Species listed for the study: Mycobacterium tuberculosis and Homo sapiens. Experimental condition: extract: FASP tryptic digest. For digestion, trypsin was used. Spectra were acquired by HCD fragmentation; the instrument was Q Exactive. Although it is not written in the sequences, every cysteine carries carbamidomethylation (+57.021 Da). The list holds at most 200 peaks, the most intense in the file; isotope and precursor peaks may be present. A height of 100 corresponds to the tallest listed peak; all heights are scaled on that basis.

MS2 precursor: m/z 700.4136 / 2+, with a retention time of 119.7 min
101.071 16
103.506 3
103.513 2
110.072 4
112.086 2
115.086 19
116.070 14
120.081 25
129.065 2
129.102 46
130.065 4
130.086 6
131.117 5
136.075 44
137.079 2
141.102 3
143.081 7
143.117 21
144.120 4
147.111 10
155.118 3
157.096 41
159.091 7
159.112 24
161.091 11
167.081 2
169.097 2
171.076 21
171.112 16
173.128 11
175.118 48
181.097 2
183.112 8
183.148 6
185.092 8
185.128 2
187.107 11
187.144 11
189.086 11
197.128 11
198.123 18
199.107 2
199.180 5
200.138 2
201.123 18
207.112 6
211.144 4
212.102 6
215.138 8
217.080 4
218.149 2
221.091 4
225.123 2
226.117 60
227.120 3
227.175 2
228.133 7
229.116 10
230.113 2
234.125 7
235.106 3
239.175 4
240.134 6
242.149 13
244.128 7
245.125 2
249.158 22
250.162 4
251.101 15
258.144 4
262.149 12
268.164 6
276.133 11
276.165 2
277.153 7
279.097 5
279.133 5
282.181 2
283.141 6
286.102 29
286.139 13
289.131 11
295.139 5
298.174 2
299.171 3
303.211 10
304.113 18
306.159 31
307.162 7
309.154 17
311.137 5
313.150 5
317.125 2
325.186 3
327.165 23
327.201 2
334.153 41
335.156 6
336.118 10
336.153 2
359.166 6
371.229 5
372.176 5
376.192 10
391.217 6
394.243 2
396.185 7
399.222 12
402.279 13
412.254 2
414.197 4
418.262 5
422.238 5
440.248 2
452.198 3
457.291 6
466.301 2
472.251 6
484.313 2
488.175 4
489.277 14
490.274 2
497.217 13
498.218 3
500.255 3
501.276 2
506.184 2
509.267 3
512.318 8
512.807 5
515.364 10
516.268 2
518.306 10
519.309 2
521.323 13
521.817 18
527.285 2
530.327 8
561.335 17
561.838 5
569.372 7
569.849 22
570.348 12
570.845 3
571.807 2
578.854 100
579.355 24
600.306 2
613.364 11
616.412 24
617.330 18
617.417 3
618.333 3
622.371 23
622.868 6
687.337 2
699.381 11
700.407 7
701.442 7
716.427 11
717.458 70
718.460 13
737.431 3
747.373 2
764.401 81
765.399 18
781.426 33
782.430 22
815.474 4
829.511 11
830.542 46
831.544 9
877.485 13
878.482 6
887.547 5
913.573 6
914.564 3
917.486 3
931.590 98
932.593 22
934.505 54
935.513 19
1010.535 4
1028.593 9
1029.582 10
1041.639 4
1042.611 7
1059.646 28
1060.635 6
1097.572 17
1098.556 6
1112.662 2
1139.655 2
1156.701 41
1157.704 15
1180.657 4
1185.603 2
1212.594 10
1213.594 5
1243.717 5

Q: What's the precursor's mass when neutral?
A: A neutral mass of 1398.813 Da follows from (m/z − 1.00728) × 2.

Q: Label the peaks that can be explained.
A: y10 2+ = 578.85; y8 = 931.59; y6 = 717.46; b2-H2O = 226.12; y1 = 175.12; y7 = 830.54; a1 = 129.10; y10 = 1156.70; b1 = 157.10; y9 = 1059.65; y5 = 616.41; y10 2+ iso1 = 579.36; y11 2+ = 622.37; int. PQT = 327.17; y8 iso1 = 932.59; y10-H2O 2+ = 569.85; y9-NH3 2+ = 521.82; int. PQT-H2O = 309.15; immonium Q = 101.07; y10 iso1 = 1157.70; y6 iso1 = 718.46; y9-H2O 2+ = 521.32; y3 = 402.28; y10-H2O 2+ iso1 = 570.35; b11 2+ = 613.36; int. TL-CO = 187.14; int. TL-H2O = 197.13; y4 = 515.36; y2 = 303.21; y7 iso1 = 831.54; int. SP = 185.09; y9 2+ = 530.33; int. TL = 215.14; y9-NH3 = 1042.61; b2 = 244.13; y8-H2O 2+ = 457.29; y8-H2O = 913.57; y11 2+ iso1 = 622.87; int. QT-H2O = 212.10; int. SPQ-H2O = 295.14; int. SPQ = 313.15; int. SPQT = 414.20; y9-H2O = 1041.64; b2-H2O iso1 = 227.12; y10-H2O 2+ iso2 = 570.85; y5 iso1 = 617.42; y8-NH3 = 914.56; int. SP-H2O = 167.08; immonium R-NH3 = 112.09; int. PQTL = 440.25; int. QT = 230.11; y8 2+ = 466.30

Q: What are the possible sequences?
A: (carb)-LSPQTLTTIVKR (fairly confident)